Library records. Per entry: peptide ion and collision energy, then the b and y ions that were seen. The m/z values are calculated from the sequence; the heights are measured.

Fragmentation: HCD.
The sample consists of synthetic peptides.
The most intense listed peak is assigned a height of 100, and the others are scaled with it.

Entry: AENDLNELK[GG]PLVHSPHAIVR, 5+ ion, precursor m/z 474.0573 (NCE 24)
175.119 | 2 = y(1)
201.087 | 25 = b(2)
274.187 | 2 = y(2)
298.187 | 3 = y(5)^2
306.175 | 4 = y(8)^3
315.130 | 2 = b(3)
346.714 | 4 = y(6)^2
387.271 | 3 = y(3)
390.230 | 4 = y(7)^2
409.244 | 32 = y(11)^3
430.157 | 12 = b(4)
458.309 | 5 = y(4)
458.759 | 15 = y(8)^2
489.956 | 21 = y(12)^3
508.293 | 10 = y(9)^2
527.651 | 16 = y(13)^3
543.241 | 3 = b(5)
564.835 | 6 = y(10)^2
570.665 | 10 = y(14)^3
608.680 | 20 = y(15)^3
613.362 | 100 = y(11)^2
646.374 | 12 = y(16)^3
657.284 | 2 = b(6)
684.716 | 6 = y(17)^3
692.420 | 10 = y(6)
734.431 | 9 = y(12)^2
779.452 | 6 = y(7)
786.326 | 1 = b(7)
790.973 | 4 = y(13)^2
855.494 | 2 = y(14)^2
912.516 | 1 = y(15)^2
916.511 | 3 = y(8)

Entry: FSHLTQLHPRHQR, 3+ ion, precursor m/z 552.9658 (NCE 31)
175.119 | 10 = y(1)
235.108 | 3 = b(2)
347.199 | 7 = y(5)^2
372.167 | 19 = b(3)
415.728 | 5 = y(6)^2
440.236 | 2 = y(3)
472.270 | 5 = y(7)^2
485.251 | 5 = b(4)
531.280 | 2 = b(9)^2
536.300 | 10 = y(8)^2
586.823 | 86 = y(9)^2
609.331 | 2 = b(10)^2
643.365 | 100 = y(10)^2
711.895 | 36 = y(11)^2
755.411 | 7 = y(12)^2

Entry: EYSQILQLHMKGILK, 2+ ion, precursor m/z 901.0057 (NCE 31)
147.113 | 33 = y(1)
260.197 | 52 = y(2)
293.113 | 30 = b(2)
430.302 | 49 = y(4)
508.204 | 30 = b(4)
558.397 | 37 = y(5)
590.865 | 14 = y(10)^2
621.288 | 37 = b(5)
689.438 | 38 = y(6)
711.437 | 11 = y(12)^2
714.869 | 14 = b(12)^2
754.953 | 46 = y(13)^2
826.497 | 77 = y(7)
836.484 | 40 = y(14)^2
939.581 | 62 = y(8)
975.515 | 18 = b(8)
1067.639 | 57 = y(9)
1112.573 | 10 = b(9)
1180.724 | 100 = y(10)
1243.614 | 18 = b(10)
1293.807 | 39 = y(11)
1371.709 | 12 = b(11)
1508.898 | 15 = y(13)
1541.814 | 14 = b(13)

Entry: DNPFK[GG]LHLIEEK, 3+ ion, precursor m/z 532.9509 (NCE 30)
147.113 | 6 = y(1)
230.077 | 21 = b(2)
276.155 | 12 = y(2)
384.716 | 2 = y(6)^2
405.198 | 6 = y(3)
441.258 | 4 = y(7)^2
518.282 | 6 = y(4)
562.327 | 8 = y(8)^2
631.366 | 7 = y(5)
635.861 | 17 = y(9)^2
684.388 | 100 = y(10)^2
768.425 | 7 = y(6)
881.509 | 5 = y(7)
1123.647 | 3 = y(8)

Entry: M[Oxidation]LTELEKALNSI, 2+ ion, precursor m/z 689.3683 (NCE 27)
132.102 | 8 = y(1)
219.134 | 44 = y(2)
261.127 | 92 = b(2)
333.177 | 25 = y(3)
362.174 | 34 = b(3)
446.261 | 4 = y(4)
466.742 | 4 = b(8)^2
491.217 | 22 = b(4)
517.298 | 6 = y(5)
523.284 | 5 = b(9)^2
559.309 | 2 = y(10)^2
580.305 | 20 = b(10)^2
604.301 | 18 = b(5)
623.821 | 31 = b(11)^2
645.393 | 24 = y(6)
733.344 | 18 = b(6)
774.436 | 43 = y(7)
861.439 | 5 = b(7)
887.520 | 40 = y(8)
932.476 | 24 = b(8)
1016.562 | 45 = y(9)
1045.560 | 46 = b(9)
1117.610 | 100 = y(10)
1159.603 | 24 = b(10)
1230.694 | 6 = y(11)
1246.635 | 5 = b(11)

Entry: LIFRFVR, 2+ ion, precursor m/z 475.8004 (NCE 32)
175.119 | 100 = y(1)
227.175 | 36 = b(2)
274.187 | 5 = y(2)
289.182 | 4 = y(4)^2
362.716 | 20 = y(5)^2
419.258 | 16 = y(6)^2
421.256 | 25 = y(3)
530.345 | 16 = b(4)
577.357 | 2 = y(4)
677.413 | 20 = b(5)
724.425 | 12 = y(5)
776.482 | 34 = b(6)

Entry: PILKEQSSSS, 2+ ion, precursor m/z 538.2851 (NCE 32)
106.050 | 29 = y(1)
193.082 | 67 = y(2)
211.144 | 100 = b(2)
280.114 | 6 = y(3)
324.228 | 26 = b(3)
355.216 | 4 = b(6)^2
367.146 | 4 = y(4)
398.732 | 13 = b(7)^2
442.248 | 11 = b(8)^2
452.323 | 9 = b(4)
485.764 | 7 = b(9)^2
489.759 | 1 = y(9)^2
495.205 | 8 = y(5)
581.366 | 9 = b(5)
624.247 | 5 = y(6)
709.424 | 15 = b(6)
752.342 | 30 = y(7)
796.456 | 15 = b(7)
865.426 | 96 = y(8)
883.488 | 15 = b(8)
970.520 | 3 = b(9)
978.510 | 24 = y(9)

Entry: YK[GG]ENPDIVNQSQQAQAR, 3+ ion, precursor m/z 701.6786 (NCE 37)
136.074 | 28 = immonium Y
175.119 | 36 = y(1)
246.156 | 20 = y(2)
374.215 | 18 = y(3)
406.208 | 11 = b(2)
431.190 | 12 = b(6)^2
445.252 | 40 = y(4)
535.251 | 12 = b(3)
573.310 | 51 = y(5)
649.294 | 27 = b(4)
701.369 | 100 = y(6)
788.401 | 84 = y(7)
861.374 | 51 = b(6)
916.460 | 28 = y(8)
974.458 | 32 = b(7)
1030.502 | 61 = y(9)
1129.571 | 19 = y(10)

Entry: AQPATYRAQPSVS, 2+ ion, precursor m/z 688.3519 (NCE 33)
106.050 | 2 = y(1)
200.103 | 56 = b(2)
205.118 | 9 = y(2)
292.150 | 2 = y(3)
297.156 | 2 = b(3)
389.203 | 30 = y(4)
394.706 | 16 = b(7)^2
469.241 | 2 = b(5)
588.804 | 12 = y(11)^2
744.400 | 3 = y(7)
788.405 | 33 = b(7)
859.442 | 1 = b(8)
907.463 | 7 = y(8)
987.501 | 16 = b(9)
1008.511 | 16 = y(9)
1079.548 | 9 = y(10)
1171.585 | 2 = b(11)
1176.601 | 100 = y(11)

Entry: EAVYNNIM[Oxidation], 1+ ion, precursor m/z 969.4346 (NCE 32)
166.053 | 90 = y(1)
201.087 | 100 = b(2)
279.137 | 93 = y(2)
300.155 | 87 = b(3)
463.219 | 14 = b(4)
577.262 | 14 = b(5)
691.305 | 17 = b(6)